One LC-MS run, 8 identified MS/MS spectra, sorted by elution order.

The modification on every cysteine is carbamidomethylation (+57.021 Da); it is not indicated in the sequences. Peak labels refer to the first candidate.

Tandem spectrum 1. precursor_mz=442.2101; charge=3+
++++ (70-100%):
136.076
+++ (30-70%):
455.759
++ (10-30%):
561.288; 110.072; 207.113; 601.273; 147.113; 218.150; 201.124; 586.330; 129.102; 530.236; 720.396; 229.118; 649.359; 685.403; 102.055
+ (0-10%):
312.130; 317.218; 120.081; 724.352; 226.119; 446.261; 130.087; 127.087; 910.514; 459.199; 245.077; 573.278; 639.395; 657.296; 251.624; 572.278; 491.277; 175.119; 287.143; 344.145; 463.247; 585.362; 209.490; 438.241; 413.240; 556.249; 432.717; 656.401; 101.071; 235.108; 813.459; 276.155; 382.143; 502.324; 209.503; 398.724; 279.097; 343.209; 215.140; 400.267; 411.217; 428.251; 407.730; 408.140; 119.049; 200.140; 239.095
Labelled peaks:
y1: 147.113
y2: 218.150
y3: 317.218
y4: 446.261
y5: 561.288
y6: 724.352
b3: 312.130
b4: 459.199
b5: 530.236
b6: 601.273
y1-18: 129.102
y1-17: 130.087
y2-18: 200.140
y2-17: 201.124
y4-18: 428.251
a6: 573.278
int(AY-28): 207.113
int(EV): 229.118
int(AY): 235.108
int(DE): 245.077
int(YD): 279.097
int(DEV): 344.145
int(YDE): 408.140
immonium E: 102.055
immonium H: 110.072
immonium F: 120.081
immonium Y: 136.076
Best match: SSHFAAYDEVAK, probability 0.99

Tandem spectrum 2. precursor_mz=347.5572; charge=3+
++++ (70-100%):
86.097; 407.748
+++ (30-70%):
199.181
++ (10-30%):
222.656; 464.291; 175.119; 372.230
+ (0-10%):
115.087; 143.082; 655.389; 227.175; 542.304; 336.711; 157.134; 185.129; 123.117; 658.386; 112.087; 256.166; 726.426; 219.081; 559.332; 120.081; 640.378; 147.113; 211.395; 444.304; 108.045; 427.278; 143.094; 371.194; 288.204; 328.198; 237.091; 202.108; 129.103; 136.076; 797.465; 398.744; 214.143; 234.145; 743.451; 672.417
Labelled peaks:
y1: 175.119
y3: 444.304
y3(2+): 222.656
y4: 559.332
y5: 672.417
y5(2+): 336.711
y6: 743.451
y6(2+): 372.230
y7(2+): 407.748
y8(2+): 464.291
b2: 227.175
y3-17: 427.278
y3-17(2+): 214.143
y4-17: 542.304
y5-17: 655.389
y5-17(2+): 328.198
y6-17: 726.426
y7-17: 797.465
y7-18(2+): 398.744
a2: 199.181
int(AA-28): 115.087
int(AA): 143.082
int(IA-28): 157.134
int(IA): 185.129
int(IAA): 256.166
int(AALD): 371.194
immonium L/I: 86.097
immonium R-17: 112.087
Best match: LIAALDLRR, probability 0.99

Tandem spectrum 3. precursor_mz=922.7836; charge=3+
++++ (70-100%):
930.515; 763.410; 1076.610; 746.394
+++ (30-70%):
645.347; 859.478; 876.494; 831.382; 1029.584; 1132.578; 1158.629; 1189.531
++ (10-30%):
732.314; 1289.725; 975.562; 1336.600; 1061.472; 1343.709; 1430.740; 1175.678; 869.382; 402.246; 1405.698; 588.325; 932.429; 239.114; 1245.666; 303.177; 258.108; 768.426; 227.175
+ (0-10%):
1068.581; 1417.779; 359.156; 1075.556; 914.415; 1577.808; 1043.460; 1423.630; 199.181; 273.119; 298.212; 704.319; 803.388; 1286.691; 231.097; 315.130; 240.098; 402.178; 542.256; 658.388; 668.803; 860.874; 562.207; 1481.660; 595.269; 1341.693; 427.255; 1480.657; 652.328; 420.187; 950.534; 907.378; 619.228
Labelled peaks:
y2: 303.177
y3: 402.246
y4: 588.325
y5: 645.347
y6: 746.394
y7: 859.478
y8: 930.515
y9: 1029.584
y10: 1158.629
y11: 1286.691
y12: 1343.709
y13: 1430.740
y14: 1577.808
b2: 239.114
b3: 402.178
b4: 562.207
b5: 619.228
b6: 732.314
b7: 831.382
b8: 932.429
b9: 1061.472
b10: 1189.531
b10(2+): 595.269
b11: 1336.600
b11(2+): 668.803
b12: 1423.630
b13: 1480.657
b15(2+): 869.382
b8-18: 914.415
b9-18: 1043.460
b15-17(2+): 860.874
a6: 704.319
a7: 803.388
int(TE): 231.097
int(EQ-18): 240.098
int(EQ): 258.108
int(SGQ): 273.119
int(GQE): 315.130
int(TEQ): 359.156
int(QFSG): 420.187
b13+i: 1481.660
Best match: THYCGLVTEQFSGQEVALTGWVQR, probability 0.99

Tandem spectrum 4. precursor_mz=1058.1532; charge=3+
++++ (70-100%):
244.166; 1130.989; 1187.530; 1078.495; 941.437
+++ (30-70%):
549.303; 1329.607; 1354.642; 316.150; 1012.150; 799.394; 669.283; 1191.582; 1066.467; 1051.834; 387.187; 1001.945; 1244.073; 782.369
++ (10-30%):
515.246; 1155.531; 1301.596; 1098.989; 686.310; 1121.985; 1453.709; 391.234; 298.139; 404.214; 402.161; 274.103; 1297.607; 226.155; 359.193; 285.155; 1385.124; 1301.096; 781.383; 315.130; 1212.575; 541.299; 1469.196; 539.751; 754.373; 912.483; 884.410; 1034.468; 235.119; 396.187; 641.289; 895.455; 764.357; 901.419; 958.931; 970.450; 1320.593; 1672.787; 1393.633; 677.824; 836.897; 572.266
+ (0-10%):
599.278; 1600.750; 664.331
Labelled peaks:
y2: 244.166
y3: 391.234
y5: 549.303
y6: 664.331
y8: 884.410
y9: 941.437
y10: 1078.495
y10(2+): 539.751
y11: 1191.582
y12: 1354.642
y12(2+): 677.824
y13: 1453.709
y14: 1600.750
y18(2+): 1001.945
y19(2+): 1066.467
y20(2+): 1130.989
y21(2+): 1187.530
y22(2+): 1244.073
y23(2+): 1301.096
y24(2+): 1329.607
y25(2+): 1393.633
b3: 316.150
b4: 387.187
b5: 515.246
b6: 572.266
b7: 686.310
b8: 799.394
b9: 912.483
y2-18: 226.155
y19-64(2+): 1034.468
y20-64(2+): 1098.989
y20-18(2+): 1121.985
y21-64(2+): 1155.531
y24-64(2+): 1297.607
y24-18(2+): 1320.593
y25-17(2+): 1385.124
b3-18: 298.139
b7-17: 669.283
b8-18: 781.383
b8-17: 782.369
b9-17: 895.455
a4: 359.193
int(SDA): 274.103
int(GNL): 285.155
int(DAQ): 315.130
int(SDAQ): 402.161
y23(2+)+i: 1301.596
Best match: LSDAQGNLIEESDEAM[+15.9949]VYLHGGYDGTFPK, probability 0.99

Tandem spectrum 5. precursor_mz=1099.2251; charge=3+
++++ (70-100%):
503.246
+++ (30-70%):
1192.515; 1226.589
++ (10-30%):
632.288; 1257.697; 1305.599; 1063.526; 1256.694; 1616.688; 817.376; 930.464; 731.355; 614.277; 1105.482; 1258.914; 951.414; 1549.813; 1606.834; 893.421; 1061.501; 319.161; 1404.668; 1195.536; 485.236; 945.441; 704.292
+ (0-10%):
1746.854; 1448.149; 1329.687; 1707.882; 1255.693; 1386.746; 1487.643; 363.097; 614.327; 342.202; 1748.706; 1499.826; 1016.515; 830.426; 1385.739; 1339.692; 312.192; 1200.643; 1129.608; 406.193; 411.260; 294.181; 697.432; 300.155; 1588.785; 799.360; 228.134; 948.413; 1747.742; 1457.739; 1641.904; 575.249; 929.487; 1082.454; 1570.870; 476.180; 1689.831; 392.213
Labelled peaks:
y4: 392.213
y9: 893.421
y11: 1063.526
y12: 1226.589
y13: 1339.692
y15: 1549.813
y16: 1606.834
y17: 1707.882
b6: 614.327
b9: 929.487
b10: 1016.515
b11: 1129.608
b12: 1200.643
b13: 1329.687
b14: 1457.739
b15: 1588.785
b16: 1689.831
b17: 1746.854
int(AVE): 300.155
Best match: RAVEGTPFASLAEQMTGPLIYGISEDAVSSAK, probability 0.90

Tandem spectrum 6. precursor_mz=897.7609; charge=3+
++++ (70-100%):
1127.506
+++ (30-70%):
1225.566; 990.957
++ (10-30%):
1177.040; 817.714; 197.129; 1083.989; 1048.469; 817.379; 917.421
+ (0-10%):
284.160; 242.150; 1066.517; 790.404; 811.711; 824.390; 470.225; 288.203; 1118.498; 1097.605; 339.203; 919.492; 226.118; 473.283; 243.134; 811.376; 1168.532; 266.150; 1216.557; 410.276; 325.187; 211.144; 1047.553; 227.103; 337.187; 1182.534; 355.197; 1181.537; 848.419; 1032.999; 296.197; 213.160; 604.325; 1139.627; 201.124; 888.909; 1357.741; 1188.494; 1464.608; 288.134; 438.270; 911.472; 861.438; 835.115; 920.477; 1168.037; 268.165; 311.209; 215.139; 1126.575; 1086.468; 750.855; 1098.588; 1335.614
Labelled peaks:
y4: 473.283
y5: 604.325
y6: 790.404
y8: 1066.517
y9: 1181.537
y11(2+): 750.855
y12(2+): 824.390
y13(2+): 888.909
y14(2+): 917.421
y15(2+): 990.957
y16(2+): 1048.469
y17(2+): 1083.989
y18(2+): 1127.506
y19(2+): 1177.040
y20(2+): 1225.566
y20(3+): 817.379
b3: 242.150
b4: 339.203
b5: 438.270
y18-18(2+): 1118.498
y19-18(2+): 1168.037
y19-17(2+): 1168.532
y20-18(2+): 1216.557
a4: 311.209
a5: 410.276
int(PV): 197.129
int(LP): 211.144
int(PVS-18): 266.150
int(GLP): 268.165
int(PVS): 284.160
int(PVSA): 355.197
int(PVSAD): 470.225
y20(3+)+i: 817.714
y9+i: 1182.534
Best match: AGLPVSADFGEFYRDFEWMGLQR, probability 0.99

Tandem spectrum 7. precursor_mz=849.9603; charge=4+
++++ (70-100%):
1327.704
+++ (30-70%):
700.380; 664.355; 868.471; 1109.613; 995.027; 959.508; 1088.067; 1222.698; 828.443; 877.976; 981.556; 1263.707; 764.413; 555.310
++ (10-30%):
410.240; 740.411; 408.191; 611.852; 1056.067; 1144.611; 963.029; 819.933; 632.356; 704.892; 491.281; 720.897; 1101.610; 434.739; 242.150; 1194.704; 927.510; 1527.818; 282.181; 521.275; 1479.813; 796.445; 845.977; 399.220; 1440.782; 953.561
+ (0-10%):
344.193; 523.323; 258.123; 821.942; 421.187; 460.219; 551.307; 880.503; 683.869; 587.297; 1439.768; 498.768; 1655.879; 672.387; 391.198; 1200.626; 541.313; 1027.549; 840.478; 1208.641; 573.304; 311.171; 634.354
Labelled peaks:
y4: 408.191
y5: 521.275
y6: 634.354
y10: 1101.610
y10(2+): 551.307
y12: 1327.704
y12(2+): 664.355
y13: 1440.782
y13(2+): 720.897
y14: 1527.818
y14(2+): 764.413
y15: 1655.879
y15(2+): 828.443
y16(2+): 877.976
y17(2+): 959.508
y18(2+): 995.027
y19(2+): 1088.067
y20(2+): 1144.611
y21(2+): 1208.641
b5: 587.297
b6: 700.380
b7(2+): 399.220
b8: 868.471
b8(2+): 434.739
b9: 981.556
b9(2+): 491.281
b10: 1109.613
b10(2+): 555.310
b11: 1222.698
b11(2+): 611.852
b12(2+): 704.892
b13: 1479.813
b13(2+): 740.411
b14(2+): 821.942
y4-64: 344.193
y12-64: 1263.707
y12-64(2+): 632.356
y15-64(2+): 796.445
y15-17(2+): 819.933
y16-64(2+): 845.977
y17-64(2+): 927.510
y18-64(2+): 963.029
y19-64(2+): 1056.067
a6: 672.387
a8: 840.478
a9: 953.561
a11: 1194.704
int(LQ): 242.150
int(WA): 258.123
int(LPA): 282.181
int(YVQ): 391.198
int(PALQ): 410.240
int(WAY): 421.187
int(PALQL): 523.323
int(LQLW): 541.313
Best match: MREGLLPALQLWAYVQSIPEPDRVIIGM[+15.9949]GK, probability 0.99

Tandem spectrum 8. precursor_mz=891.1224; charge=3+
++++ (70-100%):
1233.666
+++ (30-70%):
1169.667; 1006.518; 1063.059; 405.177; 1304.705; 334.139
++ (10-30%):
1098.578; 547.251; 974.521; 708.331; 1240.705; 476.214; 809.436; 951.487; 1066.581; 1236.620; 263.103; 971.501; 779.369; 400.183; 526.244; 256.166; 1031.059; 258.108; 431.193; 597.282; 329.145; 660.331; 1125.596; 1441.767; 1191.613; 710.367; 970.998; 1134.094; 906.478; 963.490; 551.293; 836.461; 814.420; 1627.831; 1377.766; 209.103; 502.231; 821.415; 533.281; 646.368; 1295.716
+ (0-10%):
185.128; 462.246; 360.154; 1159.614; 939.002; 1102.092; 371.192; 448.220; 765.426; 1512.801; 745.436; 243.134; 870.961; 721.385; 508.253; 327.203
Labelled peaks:
y4: 526.244
y5: 597.282
y6: 710.367
y7: 809.436
y11: 1233.666
y12: 1304.705
y13: 1441.767
y13(2+): 721.385
y14: 1512.801
y15: 1627.831
y15(2+): 814.420
y16(2+): 870.961
y17(2+): 906.478
y18(2+): 970.998
y19(2+): 1006.518
y20(2+): 1063.059
y21(2+): 1098.578
y22(2+): 1134.094
y23(2+): 1191.613
b4: 405.177
b5: 476.214
b6: 547.251
b7: 660.331
y4-64: 462.246
y5-64: 533.281
y6-64: 646.368
y7-64: 745.436
y11-64: 1169.667
y12-64: 1240.705
y13-64: 1377.766
y18-64(2+): 939.002
y19-64(2+): 974.521
y20-64(2+): 1031.059
y21-64(2+): 1066.581
y22-64(2+): 1102.092
y23-64(2+): 1159.614
a5: 448.220
int(AL): 185.128
int(AH): 209.103
int(AAL): 256.166
int(DAA): 258.108
int(FD): 263.103
int(AALA): 327.203
int(AFD): 334.139
int(DAAL): 371.192
y18(2+)+i: 971.501
Best match: AAFDAALAEAIDAHAPDLVVLAGFM[+15.9949]R, probability 0.99

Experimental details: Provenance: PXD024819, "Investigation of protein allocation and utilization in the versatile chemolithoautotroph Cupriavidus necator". The sample was obtained from Cupriavidus necator H16. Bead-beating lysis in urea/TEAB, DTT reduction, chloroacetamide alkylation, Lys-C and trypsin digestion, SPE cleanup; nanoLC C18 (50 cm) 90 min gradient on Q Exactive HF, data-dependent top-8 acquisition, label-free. Sample conditions: strain: H16 (DSM 428); genome: GCA_000009285.2; material: whole cells; setting: chemostat steady state; medium: minimal medium, ammonium limitation (fructose carbon source); dilution rate: 0.20 per hour. Protease: trypsin. Fragmentation: HCD; instrument: Q Exactive HF.